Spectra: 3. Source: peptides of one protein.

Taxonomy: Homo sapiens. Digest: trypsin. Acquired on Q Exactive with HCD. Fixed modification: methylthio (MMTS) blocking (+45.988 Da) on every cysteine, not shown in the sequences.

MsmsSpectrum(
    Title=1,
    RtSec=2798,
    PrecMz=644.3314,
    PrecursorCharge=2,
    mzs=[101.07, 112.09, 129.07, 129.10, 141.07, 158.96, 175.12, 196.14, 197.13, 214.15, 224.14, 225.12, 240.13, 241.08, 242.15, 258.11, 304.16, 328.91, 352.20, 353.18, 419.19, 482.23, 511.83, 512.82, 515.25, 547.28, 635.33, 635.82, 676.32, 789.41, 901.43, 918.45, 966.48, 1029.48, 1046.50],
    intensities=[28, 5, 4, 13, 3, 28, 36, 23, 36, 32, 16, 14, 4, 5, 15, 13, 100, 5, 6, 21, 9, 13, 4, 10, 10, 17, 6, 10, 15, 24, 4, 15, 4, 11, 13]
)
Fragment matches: y_1 +R at 175.12 | y_2 +E at 304.16 | y_3 +D at 419.19 | y_4 +K at 547.28 | y_5 +E at 676.32 | y_6 +L at 789.41 | y_7 +E at 918.45 | y_8 +Q at 1046.50 | b_2 +QL at 242.15 | y_7-NH3 at 901.43 | y_8-NH3 at 1029.48 | y_8-NH3^2 at 515.25 | b_2-H2O at 224.14 | b_2-NH3 at 225.12 | b_3-H2O at 352.20 | b_3-NH3 at 353.18 | b_4-NH3 at 482.23 | b_8-H2O at 966.48 | a_1 at 101.07 | a_2 at 214.15 | precursor-H2O^2 at 635.33 | precursor-NH3^2 at 635.82 | internal QE at 258.11 | immonium R-NH3 at 112.09
Best match: QLQELEKDER
Probability: 99%

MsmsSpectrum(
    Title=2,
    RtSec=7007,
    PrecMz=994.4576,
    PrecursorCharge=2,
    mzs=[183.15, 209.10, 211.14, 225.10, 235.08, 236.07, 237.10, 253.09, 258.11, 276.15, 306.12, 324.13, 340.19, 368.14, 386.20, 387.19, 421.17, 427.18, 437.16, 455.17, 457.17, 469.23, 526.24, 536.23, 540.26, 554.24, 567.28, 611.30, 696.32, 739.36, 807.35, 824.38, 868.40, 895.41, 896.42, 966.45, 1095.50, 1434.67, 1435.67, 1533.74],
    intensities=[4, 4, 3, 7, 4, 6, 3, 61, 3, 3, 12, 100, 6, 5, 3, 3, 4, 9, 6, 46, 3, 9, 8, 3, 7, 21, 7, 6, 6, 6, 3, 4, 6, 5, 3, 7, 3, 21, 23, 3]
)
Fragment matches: y_2 +EK at 276.15 | y_4 +YQ at 567.28 | y_5 +E at 696.32 | y_6 +Q at 824.38 | y_7 +A at 895.41 | y_8 +A at 966.45 | y_9 +E at 1095.50 | y_12 +PLE at 1434.67 | y_13 +V at 1533.74 | y_15^2 +AM at 868.40 | b_2 +DH at 253.09 | b_3 +A at 324.13 | b_4 +M at 455.17 | b_5 +V at 554.24 | y_3-H2O at 386.20 | y_3-NH3 at 387.19 | y_6-NH3 at 807.35 | b_2-H2O at 235.08 | b_3-H2O at 306.12 | b_4-H2O at 437.16 | b_5-H2O at 536.23 | a_2 at 225.10 | a_4 at 427.18 | a_5 at 526.24 | internal PL-CO at 183.15 | internal HA at 209.10 | internal PL at 211.14 | internal QE at 258.11 | internal PLE at 340.19 | internal QEY at 421.17 | internal PLEE at 469.23 | internal PLEEA at 540.26 | internal PLEEAA at 611.30 | y_12 M+1 at 1435.67
Best match: DHAMVPLEEAAQEYQEK
Probability: 99%

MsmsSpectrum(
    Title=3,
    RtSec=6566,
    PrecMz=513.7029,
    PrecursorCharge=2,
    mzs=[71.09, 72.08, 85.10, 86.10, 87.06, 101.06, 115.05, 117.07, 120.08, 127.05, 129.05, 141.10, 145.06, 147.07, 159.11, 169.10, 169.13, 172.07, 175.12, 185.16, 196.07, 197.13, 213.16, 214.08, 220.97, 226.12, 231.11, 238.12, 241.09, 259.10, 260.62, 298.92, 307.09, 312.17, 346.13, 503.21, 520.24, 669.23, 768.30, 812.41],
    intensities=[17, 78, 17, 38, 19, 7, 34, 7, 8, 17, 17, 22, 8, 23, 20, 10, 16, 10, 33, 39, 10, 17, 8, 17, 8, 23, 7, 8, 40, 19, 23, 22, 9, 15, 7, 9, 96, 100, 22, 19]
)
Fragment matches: y_1 +R at 175.12 | y_4 +PVC at 520.24 | y_5 +C at 669.23 | b_2 +GG at 115.05 | b_3 +G at 172.07 | b_4 +S at 259.10 | y_2-NH3 at 307.09 | y_4-NH3 at 503.21 | b_4-H2O at 241.09 | a_2 at 87.06 | a_4 at 231.11 | internal GS-CO at 117.07 | internal GS-H2O at 127.05 | internal GS at 145.06 | internal PV-CO at 169.13 | internal PV at 197.13 | internal VCP at 346.13 | immonium V at 72.08
Best match: GGGSVCPVCR
Probability: 99%

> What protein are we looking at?
E3 ubiquitin-protein ligase TRIM21 (TRIM21, P19474).

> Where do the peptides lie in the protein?
GGGSVCPVCR (46-55), DHAMVPLEEAAQEYQEK (122-138), QLQELEKDER (196-205).

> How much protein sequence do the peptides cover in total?
37 of the 475 residues, or 8%.